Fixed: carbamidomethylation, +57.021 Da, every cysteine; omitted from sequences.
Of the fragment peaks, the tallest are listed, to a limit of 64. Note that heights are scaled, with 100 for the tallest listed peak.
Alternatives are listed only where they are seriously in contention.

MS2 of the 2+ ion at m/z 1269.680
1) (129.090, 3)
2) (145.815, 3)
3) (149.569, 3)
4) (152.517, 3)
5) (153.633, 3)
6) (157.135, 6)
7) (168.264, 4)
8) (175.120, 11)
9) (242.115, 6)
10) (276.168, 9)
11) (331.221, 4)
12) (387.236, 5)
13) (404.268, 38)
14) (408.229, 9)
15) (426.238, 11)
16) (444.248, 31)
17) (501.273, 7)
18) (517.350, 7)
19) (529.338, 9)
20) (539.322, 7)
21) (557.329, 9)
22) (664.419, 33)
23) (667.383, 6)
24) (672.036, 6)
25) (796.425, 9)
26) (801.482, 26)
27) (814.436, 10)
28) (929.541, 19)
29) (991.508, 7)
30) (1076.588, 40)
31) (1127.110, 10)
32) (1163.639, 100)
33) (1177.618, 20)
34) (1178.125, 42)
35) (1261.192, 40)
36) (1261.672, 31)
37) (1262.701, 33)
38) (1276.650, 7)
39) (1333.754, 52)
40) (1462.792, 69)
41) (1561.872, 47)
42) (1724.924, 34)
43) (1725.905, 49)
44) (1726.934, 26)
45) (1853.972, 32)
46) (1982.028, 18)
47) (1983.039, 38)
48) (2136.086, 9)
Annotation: y1 +R (175.120), y2 +T (276.168), y3 +K (404.268), y4 +I (517.350), y5 +F (664.419), y6 +H (801.482), y7 +Q (929.541), y9 +SF (1163.639), y10 +V (1262.701), y11 +A (1333.754), y11²⁺ (667.383), y12 +E (1462.792), y13 +V (1561.872), y14 +Y (1724.924), y15 +E (1853.972), y16 +Q (1982.028), y16²⁺ (991.508), y19²⁺ +TGL (1127.110), y20²⁺ +T (1177.618), b5 (444.248), b6 +L (557.329), b8 +QE (814.436), b12 (1276.650), y3-NH3 (387.236), b5-H2O (426.238), b6-H2O (539.322), b8-H2O (796.425), a2 (157.135), a6 (529.338), y20²⁺+i (1178.125), y16+i (1983.039)
First choice: AITTGLQEYVEAVSFQHFIKTR
Certainty: confident
Molecular formula: C116H180N30O34
Calculated monoisotopic mass: 2537.3278 Da
Matched intensity: 75%
Measured neutral mass: 2537.345 Da

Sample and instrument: The origin of the sample is Homo sapiens. Proteins were proteolysed with trypsin. The fragmentation method was HCD.